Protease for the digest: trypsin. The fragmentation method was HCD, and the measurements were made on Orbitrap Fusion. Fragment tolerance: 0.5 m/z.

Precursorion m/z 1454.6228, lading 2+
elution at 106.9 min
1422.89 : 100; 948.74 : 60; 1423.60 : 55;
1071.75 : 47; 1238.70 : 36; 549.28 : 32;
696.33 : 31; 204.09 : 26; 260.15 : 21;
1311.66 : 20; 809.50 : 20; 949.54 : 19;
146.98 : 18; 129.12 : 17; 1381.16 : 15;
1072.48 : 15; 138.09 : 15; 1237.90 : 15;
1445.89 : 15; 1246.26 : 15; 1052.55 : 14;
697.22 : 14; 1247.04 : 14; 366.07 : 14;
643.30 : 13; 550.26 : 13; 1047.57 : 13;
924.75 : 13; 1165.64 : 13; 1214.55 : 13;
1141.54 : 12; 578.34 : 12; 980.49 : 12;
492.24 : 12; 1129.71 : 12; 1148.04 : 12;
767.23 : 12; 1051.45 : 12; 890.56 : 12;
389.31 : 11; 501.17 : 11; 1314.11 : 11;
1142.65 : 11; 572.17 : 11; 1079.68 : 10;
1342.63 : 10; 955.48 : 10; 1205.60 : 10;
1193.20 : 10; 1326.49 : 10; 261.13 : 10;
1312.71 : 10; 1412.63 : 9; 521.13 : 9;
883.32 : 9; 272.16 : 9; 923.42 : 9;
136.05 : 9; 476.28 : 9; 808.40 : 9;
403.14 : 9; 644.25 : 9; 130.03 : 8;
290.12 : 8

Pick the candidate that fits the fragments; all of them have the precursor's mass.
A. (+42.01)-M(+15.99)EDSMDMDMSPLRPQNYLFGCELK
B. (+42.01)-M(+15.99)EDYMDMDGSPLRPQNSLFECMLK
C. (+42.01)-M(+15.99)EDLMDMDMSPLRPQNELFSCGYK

Select A ((+42.01)-M(+15.99)EDSMDMDMSPLRPQNYLFGCELK).

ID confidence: 0.85
Alternative assignments: (+42.01)-MEDSM(+15.99)DMDMSPLRPQNYLFGCELK, probability 0.15
What each peak is for the leading candidate:
y1-H2O	129.12
imm Y	136.05
y1	146.98
y2	260.15
y3	389.31
y4	492.24
b4	521.13
y5	549.28
y5 M+1	550.26
y6	696.33
y6 M+1	697.22
b6	767.23
y7	809.50
y16++	948.74
y8-NH3	955.48
y18++	1071.75
y10	1214.55
y11	1311.66
y11 M+1	1312.71
precursor-H2O++	1445.89